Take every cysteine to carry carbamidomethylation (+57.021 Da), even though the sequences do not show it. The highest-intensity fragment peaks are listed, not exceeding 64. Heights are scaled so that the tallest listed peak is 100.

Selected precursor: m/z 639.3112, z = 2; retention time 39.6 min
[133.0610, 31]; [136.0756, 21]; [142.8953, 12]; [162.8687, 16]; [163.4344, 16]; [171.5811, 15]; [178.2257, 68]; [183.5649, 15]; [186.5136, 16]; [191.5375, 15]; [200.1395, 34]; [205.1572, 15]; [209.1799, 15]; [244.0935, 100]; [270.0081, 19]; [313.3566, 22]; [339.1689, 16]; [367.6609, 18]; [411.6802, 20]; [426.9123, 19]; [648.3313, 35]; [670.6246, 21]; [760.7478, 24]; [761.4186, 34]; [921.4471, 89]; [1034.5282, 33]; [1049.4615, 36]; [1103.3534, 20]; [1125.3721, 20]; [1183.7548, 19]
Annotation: 648.3313: y6, 761.4186: y7 +L, 921.4471: y8 +C, 1034.5282: y9 +I, 244.0935: b2 +DQ, 339.1689: b3-H2O
Leading candidate: DQICLSNSNVK [highly likely, 90%]
Calculated mass: 1276.6082 Da
Precursor error: -0.2 ppm
Order taken from the database: D1-Q2, S6-K11

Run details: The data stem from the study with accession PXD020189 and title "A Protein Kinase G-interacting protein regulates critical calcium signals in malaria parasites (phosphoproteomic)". Sample origin: Plasmodium berghei ANKA. Experimental condition: strain: ANKA. Cleavage enzyme: trypsin. Mass spectrometer: Orbitrap Fusion Lumos.